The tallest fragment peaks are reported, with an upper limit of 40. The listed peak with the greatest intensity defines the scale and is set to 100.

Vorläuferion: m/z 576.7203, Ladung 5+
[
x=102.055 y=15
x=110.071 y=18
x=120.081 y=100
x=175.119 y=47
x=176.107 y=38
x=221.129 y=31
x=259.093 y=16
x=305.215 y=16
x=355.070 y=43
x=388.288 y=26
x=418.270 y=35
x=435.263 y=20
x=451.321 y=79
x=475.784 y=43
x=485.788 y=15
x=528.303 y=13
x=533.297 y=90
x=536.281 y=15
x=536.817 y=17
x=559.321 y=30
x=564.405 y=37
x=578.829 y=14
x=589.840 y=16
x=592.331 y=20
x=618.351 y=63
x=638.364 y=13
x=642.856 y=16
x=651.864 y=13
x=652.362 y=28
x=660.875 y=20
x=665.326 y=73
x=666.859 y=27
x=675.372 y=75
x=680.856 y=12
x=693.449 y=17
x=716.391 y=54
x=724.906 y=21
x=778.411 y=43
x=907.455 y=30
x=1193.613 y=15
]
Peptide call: FTGIK(tmtpro)HEWQVNGLDDIK(tmtpro)DR
Confidence in the match: 0.99
PTMs: a TMTpro tag on K5 and a TMTpro tag on K17 | Elemental formula: C117[13C]14H205N31[15N]4O37 | Calculated monoisotopic mass: 2878.5587 Da | Precursor error: +2.2 ppm | Intensity explained: 54% | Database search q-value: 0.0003 | From protein: Cofilin-2 (Cfl2, P45591) | Measured neutral mass: 2878.565 Da | Order not fixed by the main ion series: F1-E7, I16-D18
Assignments: 102.055: imm E, 110.071: imm H, 120.081: imm F, 175.119: y1, 221.129: a2, 305.215: tag ion, 418.270: y4²⁺, 475.784: y5²⁺, 533.297: y6²⁺, 559.321: b7²⁺, 589.840: y7²⁺, 618.351: y8²⁺, 652.362: b8²⁺, 666.859: y9-NH3²⁺, 675.372: y9²⁺, 716.391: b9²⁺, 724.906: y10²⁺

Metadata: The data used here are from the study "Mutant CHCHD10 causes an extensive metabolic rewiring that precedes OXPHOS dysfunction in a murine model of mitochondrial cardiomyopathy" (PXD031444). This sample is of Mus musculus origin. The sample: material: heart. Peptides were produced with trypsin as the protease. MS instrument: Orbitrap Fusion Lumos | fragmentation: HCD.